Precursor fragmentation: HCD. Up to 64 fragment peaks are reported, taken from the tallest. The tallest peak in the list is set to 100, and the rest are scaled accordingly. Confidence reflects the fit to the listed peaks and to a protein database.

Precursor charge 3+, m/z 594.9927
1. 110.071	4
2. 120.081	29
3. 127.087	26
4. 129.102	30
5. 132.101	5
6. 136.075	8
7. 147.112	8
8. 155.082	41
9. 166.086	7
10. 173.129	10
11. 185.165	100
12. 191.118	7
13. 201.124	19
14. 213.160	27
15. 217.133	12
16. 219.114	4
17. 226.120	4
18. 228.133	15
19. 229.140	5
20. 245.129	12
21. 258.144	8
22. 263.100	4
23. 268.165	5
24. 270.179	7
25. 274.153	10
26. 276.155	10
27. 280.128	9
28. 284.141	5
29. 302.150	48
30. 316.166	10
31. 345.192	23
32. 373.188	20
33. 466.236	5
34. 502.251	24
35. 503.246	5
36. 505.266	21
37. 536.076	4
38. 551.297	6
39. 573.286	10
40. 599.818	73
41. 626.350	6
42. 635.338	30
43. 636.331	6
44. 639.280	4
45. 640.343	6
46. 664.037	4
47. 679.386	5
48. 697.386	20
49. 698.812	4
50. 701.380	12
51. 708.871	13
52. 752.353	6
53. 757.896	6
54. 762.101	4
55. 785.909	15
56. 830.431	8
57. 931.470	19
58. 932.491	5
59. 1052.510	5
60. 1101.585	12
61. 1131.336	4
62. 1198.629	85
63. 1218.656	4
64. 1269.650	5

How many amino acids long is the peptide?
Number of residues: 17.

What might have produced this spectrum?
LVGPFAPGITEKAPEEK
Estimated confidence: secure
Also possible: none in contention

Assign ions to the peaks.
y1 at 147.112 | y2 at 276.155 | y4 at 502.251 | y5 at 573.286 | y6 at 701.380 | y7 at 830.431 | y8 at 931.470 | y8++ at 466.236 | y10 at 1101.585 | y10++ at 551.297 | y11 at 1198.629 | y11++ at 599.818 | y12++ at 635.338 | y13++ at 708.871 | y14+++ at 505.266 | y15++ at 785.909 | b2 at 213.160 | b3 at 270.179 | y1-H2O at 129.102 | y2-H2O at 258.144 | a2 at 185.165 | internal GP-CO at 127.087 | internal GP at 155.082 | internal FA-CO at 191.118 | internal PF-CO at 217.133 | internal FA at 219.114 | internal APG at 226.120 | internal PF at 245.129 | internal PGI at 268.165 | internal GPF at 302.150 | internal PFA at 316.166 | internal GPFA at 373.188 | internal PGITEK at 626.350 | imm. F at 120.081